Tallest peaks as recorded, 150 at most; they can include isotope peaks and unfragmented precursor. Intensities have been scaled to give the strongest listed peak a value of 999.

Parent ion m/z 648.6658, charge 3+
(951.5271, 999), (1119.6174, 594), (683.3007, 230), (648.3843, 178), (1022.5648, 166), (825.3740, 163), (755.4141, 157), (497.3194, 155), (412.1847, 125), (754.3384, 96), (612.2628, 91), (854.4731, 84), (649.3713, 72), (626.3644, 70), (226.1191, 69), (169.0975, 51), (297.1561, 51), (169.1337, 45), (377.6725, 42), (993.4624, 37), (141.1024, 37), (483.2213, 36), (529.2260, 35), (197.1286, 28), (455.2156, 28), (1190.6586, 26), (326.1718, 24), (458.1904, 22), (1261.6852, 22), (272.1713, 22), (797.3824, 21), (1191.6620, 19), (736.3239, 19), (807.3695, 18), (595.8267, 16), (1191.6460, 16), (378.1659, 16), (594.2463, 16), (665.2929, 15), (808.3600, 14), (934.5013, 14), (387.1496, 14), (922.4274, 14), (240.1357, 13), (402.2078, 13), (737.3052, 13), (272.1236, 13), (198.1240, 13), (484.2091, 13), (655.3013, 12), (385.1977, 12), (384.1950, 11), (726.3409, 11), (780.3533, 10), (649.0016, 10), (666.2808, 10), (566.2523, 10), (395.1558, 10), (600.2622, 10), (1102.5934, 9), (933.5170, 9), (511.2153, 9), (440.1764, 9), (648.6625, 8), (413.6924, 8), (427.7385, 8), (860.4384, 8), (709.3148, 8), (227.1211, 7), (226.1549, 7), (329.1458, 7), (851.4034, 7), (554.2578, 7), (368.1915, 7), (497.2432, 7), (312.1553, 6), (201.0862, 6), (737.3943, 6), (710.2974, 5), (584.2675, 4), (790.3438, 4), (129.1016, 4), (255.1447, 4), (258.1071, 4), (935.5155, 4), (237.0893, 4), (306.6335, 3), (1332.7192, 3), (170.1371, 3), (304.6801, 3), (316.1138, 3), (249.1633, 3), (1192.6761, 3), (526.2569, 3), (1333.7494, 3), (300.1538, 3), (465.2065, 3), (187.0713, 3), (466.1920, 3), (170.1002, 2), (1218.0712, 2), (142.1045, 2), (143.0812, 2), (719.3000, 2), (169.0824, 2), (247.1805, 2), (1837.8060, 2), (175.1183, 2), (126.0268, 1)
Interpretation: PQADAEAAAPAPVEEPKPR [very strong, 99%]
Error: +0.4 ppm
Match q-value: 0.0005
Protein match: Protein CDV3 homolog (LOC113504094, A0A7E5WMP0)
Residues whose order the peaks leave open: P1-Q2, V13-E14, P16-K17
Peaks accounted for: 141.1024 (internal AP-CO), 142.1045 (internal AP-CO iso1), 143.0812 (internal AA), 169.0975 (internal AP), 169.1337 (internal PV-CO), 170.1002 (internal AP iso1), 170.1371 (internal PV-CO iso1), 175.1183 (y1), 187.0713 (internal AD), 197.1286 (internal PV), 198.1240 (a2), 201.0862 (internal AE), 226.1191 (b2), 226.1549 (internal PK), 227.1211 (b2 iso1), 240.1357 (internal AAP), 249.1633 (y4²⁺), 255.1447 (y2-NH3), 258.1071 (internal ADA), 272.1236 (internal AEA), 272.1713 (y2), 297.1561 (b3), 304.6801 (y5-H2O²⁺), 316.1138 (internal DAE), 326.1718 (internal PVE), 387.1496 (internal ADAE), 395.1558 (b4-NH3), 412.1847 (b4), 427.7385 (y7²⁺), 455.2156 (internal PVEE), 465.2065 (b5-H2O), 466.1920 (b5-NH3), 483.2213 (b5), 497.3194 (y4), 584.2675 (a6), 595.8267 (y11²⁺), 612.2628 (b6), 626.3644 (y5), 648.6625 (parent³⁺), 649.0016 (parent³⁺ iso1), 655.3013 (a7), 665.2929 (b7-H2O), 683.3007 (b7), 726.3409 (a8), 736.3239 (b8-H2O), 737.3052 (b8-NH3), 737.3943 (y6-H2O), 754.3384 (b8), 797.3824 (a9), 807.3695 (b9-H2O), 825.3740 (b9), 854.4731 (y7), 922.4274 (b10), 933.5170 (y8-H2O), 934.5013 (y8-NH3), 951.5271 (y8), 993.4624 (b11), 1022.5648 (y9), 1102.5934 (y10-NH3), 1119.6174 (y10), 1190.6586 (y11), 1191.6620 (y11 iso1), 1261.6852 (y12), 1332.7192 (y13)

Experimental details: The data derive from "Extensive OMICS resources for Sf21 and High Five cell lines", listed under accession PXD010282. The study's record names Spodoptera frugiperda and Trichoplusia ni. Recorded for this sample: strain: High Five; material: cells; extract: tryptic peptides, high pH reversed-phase prefractionated; method: MaxQuant Andromeda peak list, HCD FTMS. enzyme=trypsin. Fragments with a clear isotope pattern were recalculated as singly charged ions.